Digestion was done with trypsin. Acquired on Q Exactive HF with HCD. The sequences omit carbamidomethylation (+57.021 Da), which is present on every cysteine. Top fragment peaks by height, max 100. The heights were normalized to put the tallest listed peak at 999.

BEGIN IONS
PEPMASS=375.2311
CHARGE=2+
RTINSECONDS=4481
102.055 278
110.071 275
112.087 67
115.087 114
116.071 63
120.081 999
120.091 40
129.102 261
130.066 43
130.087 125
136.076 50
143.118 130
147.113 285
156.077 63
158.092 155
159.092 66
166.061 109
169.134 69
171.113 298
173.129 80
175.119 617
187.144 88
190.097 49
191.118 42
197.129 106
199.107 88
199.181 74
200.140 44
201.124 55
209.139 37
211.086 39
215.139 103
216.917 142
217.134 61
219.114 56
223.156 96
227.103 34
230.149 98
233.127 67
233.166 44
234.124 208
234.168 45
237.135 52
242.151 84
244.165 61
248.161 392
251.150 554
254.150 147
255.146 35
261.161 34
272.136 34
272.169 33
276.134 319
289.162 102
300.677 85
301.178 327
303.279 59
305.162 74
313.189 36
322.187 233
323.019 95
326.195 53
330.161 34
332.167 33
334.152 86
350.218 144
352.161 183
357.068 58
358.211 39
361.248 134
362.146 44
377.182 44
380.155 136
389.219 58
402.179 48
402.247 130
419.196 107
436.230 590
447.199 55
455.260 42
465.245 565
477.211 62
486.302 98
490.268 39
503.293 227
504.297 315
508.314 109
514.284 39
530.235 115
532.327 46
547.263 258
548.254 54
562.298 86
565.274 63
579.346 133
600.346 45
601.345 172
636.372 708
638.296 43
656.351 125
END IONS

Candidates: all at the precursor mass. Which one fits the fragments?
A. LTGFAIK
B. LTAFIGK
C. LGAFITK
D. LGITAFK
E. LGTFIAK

Candidate C. b and y ions that find a matching peak: 4 for A, 3 for B, 9 for C, 4 for D and 4 for E.

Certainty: secure, 98%
Ion assignments:
147.113,y1
248.161,y2
361.248,y3
508.314,y4
579.346,y5
636.372,y6
171.113,b2
242.151,b3
389.219,b4
129.102,y1-H2O
130.087,y1-NH3
230.149,y2-H2O
143.118,a2
276.134,int. GAF
120.081,F immonium
Another precursor seems to contribute: LHVDPENFR, charge 3, m/z 376.19; its peaks: y1 175.119, b2 251.150, y2 322.187, b3 350.218, y3 436.230, b4 465.245, b5 562.298, y4 565.274